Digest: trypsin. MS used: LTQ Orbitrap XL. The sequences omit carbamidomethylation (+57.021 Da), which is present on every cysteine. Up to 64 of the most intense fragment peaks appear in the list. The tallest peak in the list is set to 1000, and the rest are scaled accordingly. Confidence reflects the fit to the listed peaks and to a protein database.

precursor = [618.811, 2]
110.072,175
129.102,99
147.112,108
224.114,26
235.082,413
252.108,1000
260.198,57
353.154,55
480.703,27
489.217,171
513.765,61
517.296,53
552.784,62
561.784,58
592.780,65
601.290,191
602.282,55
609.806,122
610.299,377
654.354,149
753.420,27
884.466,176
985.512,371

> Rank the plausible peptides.
NHTMVHEQLK (prob. 0.99)

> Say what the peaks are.
110.072 imm(H) | 129.102 y1-H2O | 147.112 y1 | 224.114 a2 | 235.082 b2-NH3 | 252.108 b2 | 260.198 y2 | 353.154 b3 | 480.703 b8-NH3 2+ | 489.217 b8 2+ | 517.296 y4 | 552.784 y9-H2O 2+ | 561.784 y9 2+ | 609.806 prec-H2O 2+ | 610.299 prec-NH3 2+ | 654.354 y5 | 753.420 y6 | 884.466 y7 | 985.512 y8